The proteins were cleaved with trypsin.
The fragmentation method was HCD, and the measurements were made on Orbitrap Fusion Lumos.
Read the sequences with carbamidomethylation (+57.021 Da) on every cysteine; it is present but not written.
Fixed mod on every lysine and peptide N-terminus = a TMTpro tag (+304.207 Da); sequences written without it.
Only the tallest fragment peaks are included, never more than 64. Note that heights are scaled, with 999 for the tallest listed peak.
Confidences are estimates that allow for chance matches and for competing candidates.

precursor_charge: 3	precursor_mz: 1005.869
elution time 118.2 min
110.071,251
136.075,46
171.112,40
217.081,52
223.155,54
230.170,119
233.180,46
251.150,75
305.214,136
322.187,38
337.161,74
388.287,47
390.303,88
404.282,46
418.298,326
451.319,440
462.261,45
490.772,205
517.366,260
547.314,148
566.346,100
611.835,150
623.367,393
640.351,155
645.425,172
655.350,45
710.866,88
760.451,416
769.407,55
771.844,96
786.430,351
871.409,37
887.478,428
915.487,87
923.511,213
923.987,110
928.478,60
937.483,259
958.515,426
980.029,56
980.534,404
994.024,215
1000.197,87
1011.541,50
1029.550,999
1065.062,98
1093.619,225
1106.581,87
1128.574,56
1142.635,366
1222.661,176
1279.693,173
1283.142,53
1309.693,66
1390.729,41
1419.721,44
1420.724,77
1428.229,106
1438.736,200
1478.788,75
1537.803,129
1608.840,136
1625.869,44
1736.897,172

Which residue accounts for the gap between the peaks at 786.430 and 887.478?
gap=101.048; residue=threonine (T); residue mass=101.048

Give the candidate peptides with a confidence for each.
* LVQDYGLESEVAQHLAATYGDK 99%

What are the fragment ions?
m/z 451.32: y1
m/z 566.35: y2
m/z 623.37: y3
m/z 786.43: y4
m/z 887.48: y5
m/z 958.52: y6
m/z 1029.55: y7
m/z 1142.64: y8
m/z 1279.69: y9
m/z 640.35: y9 2+
m/z 1478.79: y11
m/z 1128.57: y18 2+
m/z 418.30: b1
m/z 517.37: b2
m/z 645.43: b3
m/z 760.45: b4
m/z 923.51: b5
m/z 980.53: b6
m/z 1093.62: b7
m/z 1222.66: b8
m/z 1309.69: b9
m/z 1438.74: b10
m/z 1537.80: b11
m/z 1608.84: b12
m/z 1736.90: b13
m/z 937.48: b14 2+
m/z 994.02: b15 2+
m/z 1065.06: b17 2+
m/z 1283.14: b21 2+
m/z 769.41: y4-NH3
m/z 1011.54: y7-H2O
m/z 1390.73: y10-NH3
m/z 1420.72: b10-H2O
m/z 928.48: b14-H2O 2+
m/z 1106.58: b18-H2O 2+
m/z 390.30: a1
m/z 1000.20: p-NH3 3+
m/z 171.11: int(GL)
m/z 217.08: int(ES)
m/z 223.16: int(HL-CO)
m/z 251.15: int(HL)
m/z 322.19: int(HLA)
m/z 337.16: int(AQH)
m/z 110.07: immonium H
m/z 136.08: immonium Y
m/z 305.21: intact tag

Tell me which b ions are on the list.
b1, b2, b3, b4, b5, b6, b7, b8, b9, b10, b11, b12, b13, b14, b15, b17 and b21.

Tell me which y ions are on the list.
y1, y2, y3, y4, y5, y6, y7, y8, y9, y11 and y18.

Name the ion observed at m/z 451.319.
Ion: y1. m/z: 451.319. Corresponds to the last residue (K), charge 1+.

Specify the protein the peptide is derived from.
Glycerol-3-phosphate dehydrogenase, mitochondrial (GPD2, P43304), residues 483 to 504.